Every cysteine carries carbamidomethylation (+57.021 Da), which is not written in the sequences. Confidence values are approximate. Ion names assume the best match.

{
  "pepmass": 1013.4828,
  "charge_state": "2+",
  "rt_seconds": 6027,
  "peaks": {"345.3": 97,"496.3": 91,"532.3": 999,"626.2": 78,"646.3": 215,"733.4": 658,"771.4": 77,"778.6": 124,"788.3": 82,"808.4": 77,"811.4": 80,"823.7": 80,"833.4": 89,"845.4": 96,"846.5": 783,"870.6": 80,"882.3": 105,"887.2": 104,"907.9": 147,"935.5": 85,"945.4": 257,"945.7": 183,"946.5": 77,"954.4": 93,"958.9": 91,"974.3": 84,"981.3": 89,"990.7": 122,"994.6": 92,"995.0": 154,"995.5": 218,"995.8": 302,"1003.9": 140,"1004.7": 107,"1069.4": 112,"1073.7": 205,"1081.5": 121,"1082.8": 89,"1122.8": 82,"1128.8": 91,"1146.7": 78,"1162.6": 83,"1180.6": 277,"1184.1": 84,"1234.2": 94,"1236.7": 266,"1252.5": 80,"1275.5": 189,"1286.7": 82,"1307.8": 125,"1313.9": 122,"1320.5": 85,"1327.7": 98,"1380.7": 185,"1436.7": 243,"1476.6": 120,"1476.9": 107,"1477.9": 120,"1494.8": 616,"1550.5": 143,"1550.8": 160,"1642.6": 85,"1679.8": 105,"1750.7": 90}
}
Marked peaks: 345.3 b3-H2O | 532.3 y4 | 646.3 y5 | 733.4 y6 | 846.5 y7 | 935.5 b8-H2O | 945.4 y8 | 1073.7 y9 | 1081.5 b9 | 1162.6 b10-H2O | 1180.6 b10 | 1236.7 y10 | 1307.8 y11 | 1380.7 b12 | 1436.7 y12 | 1477.9 b13-NH3 | 1494.8 b13 | 1550.8 y13 | 1750.7 y15
Putative peptide: FQSINEAYQVLSNPEMR 99%
Calculated monoisotopic mass: 2024.9626 Da; Precursor mass error: -5.7 ppm; Cleavages seen: 11 of 16; From protein: Uncharacterized protein (AB1Y20_017101, A0AB34IBE3); Protein's organism: Prymnesium parvum; Observed mass: 2024.951 Da

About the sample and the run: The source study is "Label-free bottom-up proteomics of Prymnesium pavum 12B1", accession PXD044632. The sample comes from Prymnesium parvum. enzyme=trypsin. Instrument and fragmentation method: Orbitrap Fusion, CID. Low-resolution MS/MS; allow 0.5 m/z on fragment masses.